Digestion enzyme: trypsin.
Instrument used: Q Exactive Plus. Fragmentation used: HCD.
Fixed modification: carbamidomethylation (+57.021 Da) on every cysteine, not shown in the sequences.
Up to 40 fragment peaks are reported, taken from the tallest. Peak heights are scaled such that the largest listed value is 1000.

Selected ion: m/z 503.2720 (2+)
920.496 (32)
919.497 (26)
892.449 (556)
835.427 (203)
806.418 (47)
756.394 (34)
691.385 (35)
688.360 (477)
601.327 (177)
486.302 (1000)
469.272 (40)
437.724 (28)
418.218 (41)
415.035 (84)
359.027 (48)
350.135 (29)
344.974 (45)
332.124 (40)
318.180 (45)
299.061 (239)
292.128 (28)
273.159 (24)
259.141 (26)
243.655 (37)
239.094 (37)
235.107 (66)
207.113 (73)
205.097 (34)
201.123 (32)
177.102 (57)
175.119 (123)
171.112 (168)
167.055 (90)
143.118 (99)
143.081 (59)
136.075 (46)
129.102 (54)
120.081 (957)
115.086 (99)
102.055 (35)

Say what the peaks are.
175.119 is y1, 486.302 is y4, 243.655 is y4²⁺, 601.327 is y5, 688.360 is y6, 835.427 is y7, 418.218 is y7²⁺, 892.449 is y8, 171.112 is b2, 318.180 is b3, 259.141 is y2-NH3, 469.272 is y4-NH3, 437.724 is y8-H2O²⁺, 143.118 is a2, 177.102 is int(GF-CO), 205.097 is int(GF), 207.113 is int(FS-CO), 235.107 is int(FS), 292.128 is int(GFS), 332.124 is int(FSD-H2O), 350.135 is int(FSD), 120.081 is immonium F

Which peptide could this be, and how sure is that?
{"LGFSDPITR": 0.99}

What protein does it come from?
Plastidal glycolate/glycerate translocator 1, chloroplastic (AXG93_1335s1050, A0A176W6J8), residues 494 to 502.

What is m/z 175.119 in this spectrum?
Ion y1 is the peak at m/z 175.119: the last residue (R), charge 1+.

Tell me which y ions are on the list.
y1, y4, y5, y6, y7 and y8.

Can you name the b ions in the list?
b2 and b3.